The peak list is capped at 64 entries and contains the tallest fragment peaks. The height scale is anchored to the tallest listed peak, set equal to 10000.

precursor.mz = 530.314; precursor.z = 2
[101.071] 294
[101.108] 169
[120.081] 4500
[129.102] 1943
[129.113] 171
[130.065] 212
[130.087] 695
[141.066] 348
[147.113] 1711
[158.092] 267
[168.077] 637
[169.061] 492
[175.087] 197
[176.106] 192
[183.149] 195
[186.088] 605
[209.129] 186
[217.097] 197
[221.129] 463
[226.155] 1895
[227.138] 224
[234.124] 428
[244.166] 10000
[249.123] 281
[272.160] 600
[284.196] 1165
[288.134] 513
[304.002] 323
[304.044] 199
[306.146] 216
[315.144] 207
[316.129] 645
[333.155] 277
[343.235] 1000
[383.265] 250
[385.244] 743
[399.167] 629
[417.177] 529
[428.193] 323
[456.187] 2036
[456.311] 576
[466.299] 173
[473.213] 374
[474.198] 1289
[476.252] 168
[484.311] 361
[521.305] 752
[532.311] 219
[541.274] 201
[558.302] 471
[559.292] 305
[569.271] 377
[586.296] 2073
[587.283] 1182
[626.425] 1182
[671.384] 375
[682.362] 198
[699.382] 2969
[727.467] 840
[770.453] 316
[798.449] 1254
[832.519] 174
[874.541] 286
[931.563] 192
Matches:
  QGFTGLLVPK: very high
PTMs: none | Explained intensity: 82% | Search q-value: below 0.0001 | Source protein: Acyl-CoA dehydrogenase (HCBAA847_0506, A0AAI8QGJ6) | Location: 43-52 | Precursor neutral mass: 1058.613 Da
Peak annotations: 101.07 a1, 101.11 imm K, 120.08 imm F, 129.10 y1-H2O, 130.09 y1-NH3, 147.11 y1, 158.09 a2, 168.08 b2-H2O, 169.06 b2-NH3, 186.09 b2, 221.13 internal FT-CO, 226.16 y2-H2O, 227.14 y2-NH3, 244.17 y2, 249.12 internal FT, 272.16 internal TGL, 284.20 internal GLL, 288.13 internal GFT-H2O, 306.15 internal GFT, 315.14 b3-H2O, 316.13 b3-NH3, 333.16 b3, 343.24 y3, 383.27 internal GLLV, 385.24 internal TGLL, 417.18 b4-NH3, 473.21 b5-H2O, 474.20 b5-NH3, 521.31 parent-H2O++, 586.30 b6-H2O, 587.28 b6-NH3, 626.43 y6, 699.38 b7-H2O, 727.47 y7, 798.45 b8-H2O, 874.54 y8, 931.56 y9

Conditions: This one is from Helicobacter cinaedi CCUG 18818 = ATCC BAA-847. The sample: strain: ATCC BAA-847. Peptides were generated by digestion with trypsin. The peptides were measured on Q Exactive HF.